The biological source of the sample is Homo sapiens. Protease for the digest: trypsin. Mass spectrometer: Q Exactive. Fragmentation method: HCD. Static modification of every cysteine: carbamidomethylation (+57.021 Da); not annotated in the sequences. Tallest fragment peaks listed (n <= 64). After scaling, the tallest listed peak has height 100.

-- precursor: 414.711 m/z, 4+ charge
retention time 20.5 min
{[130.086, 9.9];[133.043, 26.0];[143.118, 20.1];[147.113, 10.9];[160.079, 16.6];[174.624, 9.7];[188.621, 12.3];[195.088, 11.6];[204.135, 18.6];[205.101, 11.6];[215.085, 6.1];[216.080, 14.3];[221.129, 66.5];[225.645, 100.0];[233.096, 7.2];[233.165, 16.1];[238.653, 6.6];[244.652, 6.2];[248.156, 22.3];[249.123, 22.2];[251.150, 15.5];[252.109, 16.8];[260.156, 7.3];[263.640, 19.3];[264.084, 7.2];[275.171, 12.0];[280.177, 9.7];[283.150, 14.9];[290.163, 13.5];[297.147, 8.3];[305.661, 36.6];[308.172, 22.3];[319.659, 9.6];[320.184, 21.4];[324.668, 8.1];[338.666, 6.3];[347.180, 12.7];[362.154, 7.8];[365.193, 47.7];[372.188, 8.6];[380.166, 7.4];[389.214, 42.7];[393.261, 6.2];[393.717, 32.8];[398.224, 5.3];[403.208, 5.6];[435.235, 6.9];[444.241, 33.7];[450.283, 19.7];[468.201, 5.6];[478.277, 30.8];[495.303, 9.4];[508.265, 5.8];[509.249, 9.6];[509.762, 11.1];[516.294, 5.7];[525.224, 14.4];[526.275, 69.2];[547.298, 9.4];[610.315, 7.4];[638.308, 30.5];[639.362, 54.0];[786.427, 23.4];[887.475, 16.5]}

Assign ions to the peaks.
y1 147.113, y2 204.135, y3 275.171, y4 389.214, y5 526.275, y5++ 263.640, y6 639.362, y6++ 320.184, y7 786.427, y7++ 393.717, y8 887.475, y8++ 444.241, y9++ 509.762, b3 308.172, b4 365.193, b5 478.277, b6 638.308, b6++ 319.659, y1-NH3 130.086, y4-NH3 372.188, y5-NH3 509.249, y8-H2O++ 435.235, b3-H2O 290.163, b4-H2O 347.180, a2 143.118, a3 280.177, a5 450.283, a6 610.315, internal HG 195.088, internal MT-CO 205.101, internal MT-H2O 215.085, internal TF-CO 221.129, internal MT 233.096, internal TF 249.123, internal LH 251.150, internal HN 252.109, internal MTF-H2O 362.154, internal MTF 380.166, internal HGIC 468.201, imm C(cam) 133.043

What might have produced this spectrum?
* GLHGICMTFLHNAGK: high

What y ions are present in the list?
y1, y2, y3, y4, y5, y6, y7, y8 and y9.

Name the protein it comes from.
Stanniocalcin-2 (STC2, O76061), residues 80 to 94.